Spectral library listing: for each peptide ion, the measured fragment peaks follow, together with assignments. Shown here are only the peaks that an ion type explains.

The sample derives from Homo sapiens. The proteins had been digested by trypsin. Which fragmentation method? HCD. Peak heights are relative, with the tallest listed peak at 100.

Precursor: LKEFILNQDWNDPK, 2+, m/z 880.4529
129.102 | 62 [y1-H2O]
130.087 | 2 [y1-NH3]
147.113 | 13 [y1]
226.155 | 16 [y2-H2O]
240.135 | 5 [int. KE-H2O]
242.186 | 16 [b2]
244.165 | 100 [y2]
258.143 | 3 [int. KE]
277.117 | 5 [int. EF]
371.226 | 20 [b3]
390.201 | 4 [int. EFI]
473.232 | 3 [y4]
518.298 | 19 [b4]
603.383 | 4 [a5]
631.380 | 19 [b5]
659.314 | 12 [y5]
744.464 | 13 [b6]
774.340 | 6 [y6]
871.447 | 5 [prec-H2O++]
902.403 | 6 [y7]
1016.442 | 28 [y8]
1129.527 | 36 [y9]
1389.676 | 6 [y11]
1516.748 | 33 [b12]
Confidence: 0.99